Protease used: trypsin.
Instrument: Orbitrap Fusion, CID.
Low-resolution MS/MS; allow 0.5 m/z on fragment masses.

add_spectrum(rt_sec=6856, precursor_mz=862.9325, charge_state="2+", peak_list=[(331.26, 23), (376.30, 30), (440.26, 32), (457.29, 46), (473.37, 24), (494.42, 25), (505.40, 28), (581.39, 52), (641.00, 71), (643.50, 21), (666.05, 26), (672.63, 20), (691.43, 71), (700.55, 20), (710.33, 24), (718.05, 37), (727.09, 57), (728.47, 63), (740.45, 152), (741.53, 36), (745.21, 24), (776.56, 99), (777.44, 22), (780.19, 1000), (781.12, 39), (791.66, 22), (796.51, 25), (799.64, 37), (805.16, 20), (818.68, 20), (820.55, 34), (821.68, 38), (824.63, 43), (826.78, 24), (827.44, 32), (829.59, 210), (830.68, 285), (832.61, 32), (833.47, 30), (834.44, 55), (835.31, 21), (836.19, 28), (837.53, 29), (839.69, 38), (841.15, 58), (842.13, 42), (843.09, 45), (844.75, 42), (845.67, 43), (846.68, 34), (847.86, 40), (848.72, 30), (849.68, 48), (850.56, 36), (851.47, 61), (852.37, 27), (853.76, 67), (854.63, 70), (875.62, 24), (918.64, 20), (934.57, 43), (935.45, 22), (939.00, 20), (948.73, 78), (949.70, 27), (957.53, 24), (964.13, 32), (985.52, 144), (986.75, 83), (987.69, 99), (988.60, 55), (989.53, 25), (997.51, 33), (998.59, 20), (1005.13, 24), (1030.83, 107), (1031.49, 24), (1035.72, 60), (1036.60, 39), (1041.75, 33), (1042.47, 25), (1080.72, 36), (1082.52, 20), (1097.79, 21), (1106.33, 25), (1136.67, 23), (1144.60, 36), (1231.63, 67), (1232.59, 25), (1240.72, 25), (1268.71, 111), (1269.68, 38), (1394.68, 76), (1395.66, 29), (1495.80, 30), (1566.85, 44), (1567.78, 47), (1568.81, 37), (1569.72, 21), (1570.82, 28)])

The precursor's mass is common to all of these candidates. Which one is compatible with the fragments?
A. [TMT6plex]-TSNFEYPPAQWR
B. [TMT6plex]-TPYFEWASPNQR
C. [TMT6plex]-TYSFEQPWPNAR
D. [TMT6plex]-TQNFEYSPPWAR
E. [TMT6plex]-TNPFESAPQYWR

Answer: C ([TMT6plex]-TYSFEQPWPNAR).

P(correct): 99%
Matched peaks: 331.26 -> b1, 440.26 -> y4-NH3, 457.29 -> y4, 494.42 -> b2, 581.39 -> b3, 643.50 -> y5, 710.33 -> b4-H2O, 728.47 -> b4, 740.45 -> y6, 741.53 -> y6 isotope, 829.59 -> a5, 851.47 -> y7-NH3, 852.37 -> y7-NH3 isotope, 957.53 -> a6, 985.52 -> b6, 997.51 -> y8, 998.59 -> y8 isotope, 1082.52 -> b7, 1144.60 -> y9, 1231.63 -> y10, 1232.59 -> y10 isotope, 1240.72 -> a8, 1268.71 -> b8, 1269.68 -> b8 isotope, 1394.68 -> y11, 1395.66 -> y11 isotope